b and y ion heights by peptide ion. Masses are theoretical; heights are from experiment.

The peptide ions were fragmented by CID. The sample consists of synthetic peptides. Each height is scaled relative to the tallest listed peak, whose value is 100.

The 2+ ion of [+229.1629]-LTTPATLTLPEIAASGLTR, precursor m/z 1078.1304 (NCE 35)
343.254	13 [b(1)]
444.302	20 [b(2)]
446.272	2 [y(4)]
459.256	2 [y(9)(2+)]
533.304	2 [y(5)]
545.350	43 [b(3)]
604.341	7 [y(6)]
642.402	3 [b(4)]
671.390	2 [y(13)(2+)]
675.378	11 [y(7)]
713.440	13 [b(5)]
721.914	1 [y(14)(2+)]
788.462	19 [y(8)]
805.959	1 [y(16)(2+)]
814.487	20 [b(6)]
856.483	2 [y(17)(2+)]
907.007	2 [y(18)(2+)]
917.505	5 [y(9)]
927.571	24 [b(7)]
1014.558	77 [y(10)]
1028.619	28 [b(8)]
1127.642	15 [y(11)]
1141.703	31 [b(9)]
1228.690	32 [y(12)]
1238.756	3 [b(10)]
1341.774	22 [y(13)]
1367.798	10 [b(11)]
1442.821	20 [y(14)]
1480.882	9 [b(12)]
1513.858	8 [y(15)]
1551.920	9 [b(13)]
1610.911	100 [y(16)]
1622.957	3 [b(14)]
1709.989	1 [b(15)]
1711.959	21 [y(17)]
1767.010	2 [b(16)]
1813.007	39 [y(18)]

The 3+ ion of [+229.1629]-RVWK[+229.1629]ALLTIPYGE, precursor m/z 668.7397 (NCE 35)
205.082	2 [y(2)]
368.145	4 [y(3)]
465.198	36 [y(4)]
485.340	1 [b(2)]
550.361	4 [b(5)(2+)]
578.282	3 [y(5)]
606.903	25 [b(6)(2+)]
713.969	100 [b(8)(2+)]
770.511	80 [b(9)(2+)]
819.037	2 [b(10)(2+)]
900.569	20 [b(11)(2+)]
929.079	7 [b(12)(2+)]

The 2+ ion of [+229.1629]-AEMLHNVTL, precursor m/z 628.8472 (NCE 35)
406.220	15 [b(5)(2+)]
430.250	1 [b(2)]
463.242	82 [b(6)(2+)]
512.776	100 [b(7)(2+)]
561.290	2 [b(3)]
563.300	34 [b(8)(2+)]
583.320	3 [y(5)]
674.374	11 [b(4)]
811.433	9 [b(5)]
925.476	1 [b(6)]

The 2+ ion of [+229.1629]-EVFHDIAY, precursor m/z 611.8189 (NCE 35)
253.118	2 [y(2)]
371.708	4 [b(4)(2+)]
429.221	57 [b(5)(2+)]
458.281	2 [b(2)]
485.763	67 [b(6)(2+)]
521.282	100 [b(7)(2+)]
605.350	3 [b(3)]
742.409	4 [b(4)]
857.435	4 [b(5)]

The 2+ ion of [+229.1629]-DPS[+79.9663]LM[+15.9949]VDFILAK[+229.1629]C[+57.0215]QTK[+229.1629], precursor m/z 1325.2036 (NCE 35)
477.323	3 [y(2)]
605.382	2 [y(3)]
710.442	33 [y(8)(2+)]
722.332	1 [b(4)]
765.413	7 [y(4)]
783.976	5 [y(9)(2+)]
841.489	8 [y(10)(2+)]
869.368	3 [b(5)]
943.001	1 [b(12)(2+)]
964.541	1 [y(12)(2+)]
968.436	3 [b(6)]
1021.083	6 [y(13)(2+)]
1083.463	12 [b(7)]
1087.046	3 [b(14)(2+)]
1104.582	100 [y(14)(2+)]
1122.671	12 [y(5)]
1137.569	20 [b(15)(2+)]
1153.109	16 [y(15)(2+)]
1193.708	13 [y(6)]
1230.531	11 [b(8)]
1306.792	24 [y(7)]
1343.616	1 [b(9)]
1419.876	5 [y(8)]
1456.700	3 [b(10)]
1527.737	1 [b(11)]
1566.944	30 [y(9)]
1681.971	7 [y(10)]
1781.040	5 [y(11)]
1928.075	2 [y(12)]

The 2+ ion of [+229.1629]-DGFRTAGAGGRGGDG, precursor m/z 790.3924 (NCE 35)
345.197	4 [b(1)]
531.780	1 [b(9)(2+)]
618.297	62 [y(14)(2+)]
638.341	4 [b(11)(2+)]
666.852	1 [b(12)(2+)]
695.363	4 [b(13)(2+)]
703.312	4 [y(9)]
705.388	2 [b(4)]
752.876	100 [b(14)(2+)]
774.349	2 [y(10)]
875.397	2 [y(11)]
1235.588	2 [y(14)]

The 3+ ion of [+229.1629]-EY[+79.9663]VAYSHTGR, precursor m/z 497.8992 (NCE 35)
175.119	11 [y(1)]
232.140	7 [y(2)]
235.627	26 [y(4)(2+)]
279.143	34 [y(5)(2+)]
333.188	38 [y(3)]
359.213	12 [b(1)]
360.675	48 [y(6)(2+)]
396.193	10 [y(7)(2+)]
445.728	7 [y(8)(2+)]
470.247	54 [y(4)]
557.279	75 [y(5)]
567.242	5 [y(9)(2+)]
580.255	7 [b(7)(2+)]
602.242	13 [b(2)]
630.779	9 [b(8)(2+)]
659.289	24 [b(9)(2+)]
701.311	41 [b(3)]
720.342	24 [y(6)]
772.348	100 [b(4)]
791.379	5 [y(7)]
935.411	25 [b(5)]
1022.443	2 [b(6)]

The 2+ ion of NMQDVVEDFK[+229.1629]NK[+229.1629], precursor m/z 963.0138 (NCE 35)
376.276	21 [y(1)]
489.176	7 [b(4)]
490.319	3 [y(2)]
588.245	2 [b(5)]
619.861	4 [y(6)(2+)]
669.395	2 [y(7)(2+)]
687.313	3 [b(6)]
718.929	4 [y(8)(2+)]
775.380	13 [b(11)(2+)]
776.443	5 [y(9)(2+)]
816.356	13 [b(7)]
840.472	7 [y(10)(2+)]
847.577	6 [y(3)]
905.992	26 [y(11)(2+)]
931.383	100 [b(8)]
994.645	2 [y(4)]
1078.451	2 [b(9)]
1109.672	11 [y(5)]
1238.714	1 [y(6)]
1436.851	1 [y(8)]
1549.752	2 [b(11)]
1551.878	3 [y(9)]